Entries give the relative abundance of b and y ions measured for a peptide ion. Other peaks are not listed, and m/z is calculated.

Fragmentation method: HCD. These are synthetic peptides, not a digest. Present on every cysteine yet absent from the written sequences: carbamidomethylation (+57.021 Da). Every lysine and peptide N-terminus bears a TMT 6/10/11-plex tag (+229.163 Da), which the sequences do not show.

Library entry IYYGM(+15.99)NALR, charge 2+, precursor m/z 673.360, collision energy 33
175.119(0.830) y1
288.203(0.080) y2
343.254(1.000) b1
473.283(0.150) y4
506.318(0.480) b2
669.381(0.260) b3
726.402(0.260) b4
840.403(0.160) y7
873.438(0.150) b5
987.481(0.110) b6
1003.467(0.410) y8
1058.518(0.160) b7
1171.602(0.100) b8

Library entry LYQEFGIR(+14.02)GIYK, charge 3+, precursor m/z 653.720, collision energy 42
343.254(1.000) b1
376.276(0.670) y1
496.826(0.030) y6^2
506.318(0.510) b2
525.337(0.050) y7^2
539.339(0.870) y2
598.871(0.230) y8^2
634.376(0.500) b3
652.423(0.200) y3
709.445(0.900) y4
727.422(0.070) y10^2
763.419(0.690) b4
808.954(0.130) y11^2
910.487(0.220) b5
967.509(0.500) b6
1080.593(0.130) b7

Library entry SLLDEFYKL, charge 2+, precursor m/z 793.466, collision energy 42
317.202(1.000) b1
430.286(0.580) b2
489.360(0.320) y2
543.370(0.210) b3
652.423(0.180) y3
658.397(0.690) b4
727.918(0.030) b8^2
787.440(0.390) b5
799.492(0.110) y4
928.534(0.130) y5
934.508(0.200) b6
1043.561(0.100) y6
1097.572(0.090) b7
1156.645(0.060) y7
1269.729(0.040) y8

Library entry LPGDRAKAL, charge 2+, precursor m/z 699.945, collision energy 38
343.254(1.000) b1
394.271(0.263) y5^2
528.822(0.368) y8^2
560.397(0.053) y3
598.879(0.105) b7^2
612.355(0.316) b4
631.434(0.105) y4
634.398(0.105) b8^2
787.535(0.263) y5
1056.636(0.790) y8